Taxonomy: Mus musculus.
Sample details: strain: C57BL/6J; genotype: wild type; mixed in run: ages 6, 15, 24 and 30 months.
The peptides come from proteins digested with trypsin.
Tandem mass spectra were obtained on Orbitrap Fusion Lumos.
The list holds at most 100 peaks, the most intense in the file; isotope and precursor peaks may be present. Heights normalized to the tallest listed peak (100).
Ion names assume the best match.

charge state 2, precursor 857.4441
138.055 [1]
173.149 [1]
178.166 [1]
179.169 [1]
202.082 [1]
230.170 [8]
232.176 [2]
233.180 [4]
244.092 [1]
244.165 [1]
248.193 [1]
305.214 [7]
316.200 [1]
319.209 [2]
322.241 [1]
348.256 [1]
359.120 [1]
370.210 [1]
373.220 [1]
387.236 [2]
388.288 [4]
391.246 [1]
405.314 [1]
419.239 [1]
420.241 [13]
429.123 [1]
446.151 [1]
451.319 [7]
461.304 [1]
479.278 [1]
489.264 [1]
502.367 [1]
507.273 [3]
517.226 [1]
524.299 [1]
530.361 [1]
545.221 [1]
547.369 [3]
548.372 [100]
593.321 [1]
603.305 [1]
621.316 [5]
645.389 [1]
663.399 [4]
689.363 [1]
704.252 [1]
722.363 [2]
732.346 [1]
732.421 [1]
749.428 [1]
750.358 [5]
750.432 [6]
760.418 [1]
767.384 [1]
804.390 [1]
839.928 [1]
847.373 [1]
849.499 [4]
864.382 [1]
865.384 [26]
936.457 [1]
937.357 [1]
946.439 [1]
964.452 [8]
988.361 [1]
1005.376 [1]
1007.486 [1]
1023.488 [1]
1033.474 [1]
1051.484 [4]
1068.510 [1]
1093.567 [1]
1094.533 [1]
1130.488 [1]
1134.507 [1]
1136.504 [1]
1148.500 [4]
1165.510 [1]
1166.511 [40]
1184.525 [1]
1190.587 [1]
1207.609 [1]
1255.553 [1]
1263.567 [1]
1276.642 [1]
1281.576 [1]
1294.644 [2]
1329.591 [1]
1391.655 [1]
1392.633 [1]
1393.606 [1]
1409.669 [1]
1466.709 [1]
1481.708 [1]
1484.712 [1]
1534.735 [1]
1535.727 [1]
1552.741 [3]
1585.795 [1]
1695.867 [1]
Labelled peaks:
- 451.319: y_1
- 548.372: y_2
- 663.399: y_3
- 750.432: y_4
- 849.499: y_5
- 1093.567: y_7
- 1207.609: y_8
- 1294.644: y_9
- 420.241: b_1
- 507.273: b_2
- 621.316: b_3
- 750.358: b_4
- 865.384: b_5
- 964.452: b_6
- 1051.484: b_7
- 1166.511: b_8
- 1263.567: b_9
- 530.361: y_2-H2O
- 645.389: y_3-H2O
- 732.421: y_4-H2O
- 1190.587: y_8-NH3
- 1276.642: y_9-H2O
- 489.264: b_2-H2O
- 603.305: b_3-H2O
- 732.346: b_4-H2O
- 847.373: b_5-H2O
- 946.439: b_6-H2O
- 1033.474: b_7-H2O
- 1148.500: b_8-H2O
- 479.278: a_2
- 593.321: a_3
- 722.363: a_4
- 936.457: a_6
- 1023.488: a_7
- 202.082: internal SN
- 244.092: internal NE
- 359.120: internal NED
- 446.151: internal SNED
- 305.214: whole tag
Ranked matches:
#1 [TMTpro]-DSNEDVSDPK[TMTpro] | 99%
Mods: a TMTpro tag on the N-terminus and a TMTpro tag on K10 | Elemental formula: C59[13C]14H118N14[15N]4O28 | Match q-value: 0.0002 | From protein: von Willebrand factor A domain-containing protein 8 (Vwa8, Q8CC88) | Residues: 1543-1552 | Species: Mus musculus | Neutral mass: 1712.874 Da | Residues whose order the peaks leave open: none